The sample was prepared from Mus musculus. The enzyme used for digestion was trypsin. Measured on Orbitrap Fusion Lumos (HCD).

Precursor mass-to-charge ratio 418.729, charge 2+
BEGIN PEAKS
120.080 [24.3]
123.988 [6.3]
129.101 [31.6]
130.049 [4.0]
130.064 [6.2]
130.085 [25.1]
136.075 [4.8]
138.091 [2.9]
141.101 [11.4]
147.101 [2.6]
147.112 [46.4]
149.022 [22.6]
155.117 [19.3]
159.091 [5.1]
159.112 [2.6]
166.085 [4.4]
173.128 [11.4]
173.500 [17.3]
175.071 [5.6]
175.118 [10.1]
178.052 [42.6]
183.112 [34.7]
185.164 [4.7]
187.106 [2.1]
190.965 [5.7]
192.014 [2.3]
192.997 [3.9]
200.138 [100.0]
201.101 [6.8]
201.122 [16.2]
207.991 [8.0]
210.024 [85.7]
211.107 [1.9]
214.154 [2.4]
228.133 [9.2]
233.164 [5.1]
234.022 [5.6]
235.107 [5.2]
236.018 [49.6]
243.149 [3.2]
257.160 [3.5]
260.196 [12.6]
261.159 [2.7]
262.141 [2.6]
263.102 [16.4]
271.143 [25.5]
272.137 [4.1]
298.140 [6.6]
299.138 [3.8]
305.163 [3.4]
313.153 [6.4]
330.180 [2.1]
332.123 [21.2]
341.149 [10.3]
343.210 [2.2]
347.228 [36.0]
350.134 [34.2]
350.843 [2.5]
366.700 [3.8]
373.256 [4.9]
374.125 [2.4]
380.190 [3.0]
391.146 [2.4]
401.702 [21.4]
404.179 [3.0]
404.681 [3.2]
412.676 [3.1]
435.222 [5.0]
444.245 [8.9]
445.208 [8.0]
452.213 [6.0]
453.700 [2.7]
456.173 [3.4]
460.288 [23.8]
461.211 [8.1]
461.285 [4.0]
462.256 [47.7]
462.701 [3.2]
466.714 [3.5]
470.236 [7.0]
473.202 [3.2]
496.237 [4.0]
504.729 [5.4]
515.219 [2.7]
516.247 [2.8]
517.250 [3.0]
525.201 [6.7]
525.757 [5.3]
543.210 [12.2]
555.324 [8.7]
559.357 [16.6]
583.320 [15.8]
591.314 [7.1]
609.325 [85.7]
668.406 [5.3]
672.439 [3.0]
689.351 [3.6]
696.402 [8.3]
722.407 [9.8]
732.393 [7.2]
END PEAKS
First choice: NLFDSIK
How sure: 0.99
Modified residues: none
Theoretical neutral mass: 835.4440 Da
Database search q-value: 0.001
Neutral mass: 835.443 Da
Order taken from the database: none
Peak annotations:
mz,ion
120.080,imm F
129.101,y1-H2O
130.085,y1-NH3
147.112,y1
200.138,a2
211.107,b2-NH3
228.133,b2
260.196,y2
305.163,y5++
332.123,internal FDS-H2O
347.228,y3
350.134,internal FDS
444.245,y4-H2O
462.256,y4
473.202,b4-NH3
591.314,y5-H2O
609.325,y5
722.407,y6